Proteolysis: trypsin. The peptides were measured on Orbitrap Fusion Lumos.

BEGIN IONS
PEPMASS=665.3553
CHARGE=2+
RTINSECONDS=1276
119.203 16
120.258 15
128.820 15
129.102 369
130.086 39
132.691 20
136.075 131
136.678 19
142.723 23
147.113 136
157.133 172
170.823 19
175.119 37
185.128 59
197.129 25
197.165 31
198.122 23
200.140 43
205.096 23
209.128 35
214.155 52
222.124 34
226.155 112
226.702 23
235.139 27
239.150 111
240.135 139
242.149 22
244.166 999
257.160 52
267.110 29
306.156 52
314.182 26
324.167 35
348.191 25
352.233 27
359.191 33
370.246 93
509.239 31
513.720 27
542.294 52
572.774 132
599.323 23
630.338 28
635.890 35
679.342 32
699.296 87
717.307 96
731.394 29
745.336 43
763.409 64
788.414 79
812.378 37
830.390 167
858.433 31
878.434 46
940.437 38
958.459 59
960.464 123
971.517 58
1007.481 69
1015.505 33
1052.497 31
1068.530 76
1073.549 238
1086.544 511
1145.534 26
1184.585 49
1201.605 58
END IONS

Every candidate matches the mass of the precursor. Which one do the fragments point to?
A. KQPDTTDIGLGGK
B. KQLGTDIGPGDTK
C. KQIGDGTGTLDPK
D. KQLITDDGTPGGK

(C)
Compare the matched b and y ions: 4 for A, 6 for B, 14 for C and 6 for D.

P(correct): 99%
Assignments: 147.113 is y1; 244.166 is y2; 359.191 is y3; 731.394 is y7; 788.414 is y8; 960.464 is y10; 1073.549 is y11; 1201.605 is y12; 257.160 is b2; 370.246 is b3; 542.294 is b5; 858.433 is b9; 971.517 is b10; 1086.544 is b11; 129.102 is y1-H2O; 130.086 is y1-NH3; 226.155 is y2-H2O; 1184.585 is y12-NH3; 239.150 is b2-H2O; 240.135 is b2-NH3; 352.233 is b3-H2O; 1068.530 is b11-H2O; 214.155 is internal-QI-CO; 242.149 is internal-QI